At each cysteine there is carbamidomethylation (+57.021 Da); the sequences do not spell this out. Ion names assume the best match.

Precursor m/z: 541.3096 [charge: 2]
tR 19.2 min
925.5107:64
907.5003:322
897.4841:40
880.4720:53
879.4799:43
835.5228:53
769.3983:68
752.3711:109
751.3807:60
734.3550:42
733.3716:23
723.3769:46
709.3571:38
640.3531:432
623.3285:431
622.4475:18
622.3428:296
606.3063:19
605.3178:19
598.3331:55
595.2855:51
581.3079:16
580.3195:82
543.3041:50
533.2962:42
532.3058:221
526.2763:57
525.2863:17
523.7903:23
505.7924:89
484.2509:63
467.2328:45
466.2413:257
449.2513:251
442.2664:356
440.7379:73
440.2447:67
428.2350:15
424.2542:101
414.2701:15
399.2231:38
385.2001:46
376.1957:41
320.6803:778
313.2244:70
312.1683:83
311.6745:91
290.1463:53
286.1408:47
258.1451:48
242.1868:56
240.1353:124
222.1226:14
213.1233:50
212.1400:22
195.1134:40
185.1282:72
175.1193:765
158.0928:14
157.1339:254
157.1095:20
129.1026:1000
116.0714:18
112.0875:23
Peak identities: {"320.6803": "y5^2+", "175.1193": "y1", "640.3531": "y5", "623.3285": "y5-17", "442.2664": "b4", "907.5003": "b8", "622.3428": "y5-18", "466.2413": "internal PPRD", "157.1339": "a2", "449.2513": "y7^2+", "532.3058": "precursor-18^2+", "240.1353": "internal KE-18", "752.3711": "y6-17", "424.2542": "b4-18", "311.6745": "y5-18^2+", "505.7924": "y8^2+", "312.1683": "y5-17^2+", "440.7379": "y7-17^2+", "185.1282": "b2", "313.2244": "b3", "769.3983": "y6", "440.2447": "y7-18^2+", "751.3807": "y6-18", "526.2763": "y4-17", "242.1868": "internal LK", "880.4720": "y7-17", "290.1463": "y2", "213.1233": "b4-17^2+", "543.3041": "y4", "258.1451": "internal KE", "385.2001": "y6^2+", "879.4799": "y7-18", "376.1957": "y6-18^2+", "897.4841": "y7", "195.1134": "internal PP", "112.0875": "immonium R-17", "157.1095": "y1-18", "525.2863": "y4-18", "428.2350": "y3-18", "414.2701": "a4", "158.0928": "y1-17"}
Proposed sequence: ALKEPPRDR [confident, 99%]
Theoretical neutral mass: 1080.6040 Da
Precursor error: +0.6 ppm
Matched intensity: 77%
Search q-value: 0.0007
Taxon: Homo sapiens

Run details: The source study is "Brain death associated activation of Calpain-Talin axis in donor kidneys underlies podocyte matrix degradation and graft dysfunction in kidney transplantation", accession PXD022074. The sample was taken from Homo sapiens. Sample conditions: run type: fraction series; material: kidney cortex biopsy, pooled; fraction: gel slice 21. Protease used: trypsin. These spectra were measured on Q Exactive HF.